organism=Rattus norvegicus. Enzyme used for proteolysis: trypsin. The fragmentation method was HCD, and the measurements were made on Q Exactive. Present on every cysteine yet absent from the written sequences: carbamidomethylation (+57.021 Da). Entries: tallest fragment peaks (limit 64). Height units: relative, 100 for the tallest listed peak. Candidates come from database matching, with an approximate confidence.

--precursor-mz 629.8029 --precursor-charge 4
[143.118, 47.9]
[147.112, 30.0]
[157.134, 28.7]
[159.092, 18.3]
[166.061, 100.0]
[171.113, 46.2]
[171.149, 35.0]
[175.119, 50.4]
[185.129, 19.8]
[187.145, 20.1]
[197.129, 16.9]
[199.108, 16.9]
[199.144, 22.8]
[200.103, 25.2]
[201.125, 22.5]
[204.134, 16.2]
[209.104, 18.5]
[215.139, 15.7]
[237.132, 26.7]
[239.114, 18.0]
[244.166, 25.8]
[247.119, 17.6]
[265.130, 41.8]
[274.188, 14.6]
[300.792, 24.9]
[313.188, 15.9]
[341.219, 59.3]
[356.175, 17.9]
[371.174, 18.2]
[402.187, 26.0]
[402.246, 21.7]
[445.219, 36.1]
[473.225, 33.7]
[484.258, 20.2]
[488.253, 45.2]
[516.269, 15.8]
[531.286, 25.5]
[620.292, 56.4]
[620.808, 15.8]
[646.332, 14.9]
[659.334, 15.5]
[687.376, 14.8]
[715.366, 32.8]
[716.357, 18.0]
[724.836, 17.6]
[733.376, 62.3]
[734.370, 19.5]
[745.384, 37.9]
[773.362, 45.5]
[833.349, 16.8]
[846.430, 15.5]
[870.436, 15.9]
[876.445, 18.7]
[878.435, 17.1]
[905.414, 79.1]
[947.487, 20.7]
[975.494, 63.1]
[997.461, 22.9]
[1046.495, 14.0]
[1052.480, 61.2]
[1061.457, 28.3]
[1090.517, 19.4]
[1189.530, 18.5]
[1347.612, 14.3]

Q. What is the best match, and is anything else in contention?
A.
  (+27.99)-HVHAFIHTPTGTHFCDVEQVR, 90%

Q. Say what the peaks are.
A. [(175.119, "y1 +R"), (274.188, "y2 +V"), (402.246, "y3 +Q"), (531.286, "y4 +E"), (745.384, "y6 +DV"), (905.414, "y7 +C"), (1052.480, "y8 +F"), (1189.530, "y9 +H"), (1347.612, "y11 +GT"), (724.836, "y12++ +T"), (773.362, "y13++ +P"), (166.061, "b1 +(+27.99)-H"), (265.130, "b2 +V"), (402.187, "b3 +H"), (473.225, "b4 +A"), (620.292, "b5 +F"), (733.376, "b6 +I"), (870.436, "b7 +H"), (247.119, "b2-H2O"), (715.366, "b6-H2O"), (237.132, "a2"), (171.113, "TP-CO internal"), (199.108, "TP internal"), (209.104, "HA internal"), (239.114, "HT internal")]

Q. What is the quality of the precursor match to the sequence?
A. We calculate m/z 629.8027, so the error is +0.4 ppm.